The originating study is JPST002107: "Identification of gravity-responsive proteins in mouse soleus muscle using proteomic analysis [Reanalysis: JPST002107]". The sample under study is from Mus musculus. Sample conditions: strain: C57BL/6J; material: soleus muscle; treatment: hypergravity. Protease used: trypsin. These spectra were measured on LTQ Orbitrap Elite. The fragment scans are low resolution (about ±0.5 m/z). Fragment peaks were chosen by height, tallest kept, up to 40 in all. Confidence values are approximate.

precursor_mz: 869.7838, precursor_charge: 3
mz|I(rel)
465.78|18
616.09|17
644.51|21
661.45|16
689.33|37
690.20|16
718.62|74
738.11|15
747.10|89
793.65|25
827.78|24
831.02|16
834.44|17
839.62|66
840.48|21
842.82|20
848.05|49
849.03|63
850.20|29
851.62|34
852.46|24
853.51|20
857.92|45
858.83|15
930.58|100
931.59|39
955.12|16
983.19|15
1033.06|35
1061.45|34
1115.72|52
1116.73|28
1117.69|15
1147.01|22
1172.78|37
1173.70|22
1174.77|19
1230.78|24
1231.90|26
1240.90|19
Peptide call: KMNLGVGAYRDDNGK(+58.01)PYVLPSVR (confidence 0.40); alternatively something else (confidence 0.60)
Measured neutral mass: 2606.330 Da
Assigned peaks: 465.78: y_8++; 644.51: y_11++; 839.62: b_15++; 930.58: y_8; 931.59: y_8 isotope; 983.19: y_17++; 1061.45: y_19++